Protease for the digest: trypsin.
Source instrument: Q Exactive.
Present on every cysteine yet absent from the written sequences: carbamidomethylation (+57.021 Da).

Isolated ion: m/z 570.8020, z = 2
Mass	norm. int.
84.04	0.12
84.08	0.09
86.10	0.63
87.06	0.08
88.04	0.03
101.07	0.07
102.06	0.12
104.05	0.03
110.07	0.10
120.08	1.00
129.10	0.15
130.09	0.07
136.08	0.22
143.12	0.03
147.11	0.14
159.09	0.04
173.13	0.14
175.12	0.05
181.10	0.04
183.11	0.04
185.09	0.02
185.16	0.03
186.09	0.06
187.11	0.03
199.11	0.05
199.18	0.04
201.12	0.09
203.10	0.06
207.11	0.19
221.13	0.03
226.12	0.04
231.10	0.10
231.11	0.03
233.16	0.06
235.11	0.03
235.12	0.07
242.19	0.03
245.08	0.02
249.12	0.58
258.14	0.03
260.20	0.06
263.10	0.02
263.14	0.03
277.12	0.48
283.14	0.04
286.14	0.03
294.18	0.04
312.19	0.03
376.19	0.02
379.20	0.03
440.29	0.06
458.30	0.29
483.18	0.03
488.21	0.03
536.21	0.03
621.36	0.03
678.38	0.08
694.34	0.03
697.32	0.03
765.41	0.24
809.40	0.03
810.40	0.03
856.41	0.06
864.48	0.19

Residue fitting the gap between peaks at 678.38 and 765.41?
Peak-to-peak difference 87.03; matches serine (S), residue mass 87.03.

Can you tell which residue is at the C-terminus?
Lysine (K)

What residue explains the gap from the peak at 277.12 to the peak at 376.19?
The residue mass of valine (V) is 99.07, which matches the gap of 99.07.

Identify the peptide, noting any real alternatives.
FEVSGYPTIK [99%]

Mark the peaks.
120.08 -> imm. F | 86.10 -> imm. L/I | 249.12 -> a2+ | 277.12 -> b2+ | 458.30 -> y4+ | 765.41 -> y7+ | 136.08 -> imm. Y | 864.48 -> y8+ | 129.10 -> y1-H2O+ | 147.11 -> y1+ | 84.04 -> imm. E-H2O | 102.06 -> imm. E | 84.08 -> imm. K-NH3 | 678.38 -> y6+ | 130.09 -> y1-NH3+ | 440.29 -> y4-H2O+ | 260.20 -> y2+ | 199.11 -> int PT | 181.10 -> int PT-H2O | 294.18 -> int PTI-H2O | 312.19 -> int PTI | 187.11 -> int VS | 621.36 -> y5+ | 242.19 -> y2-H2O+ | 376.19 -> b3+

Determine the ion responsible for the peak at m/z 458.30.
The signal at m/z 458.30 is annotated y4+: the last 4 residues (PTIK), charge 1+.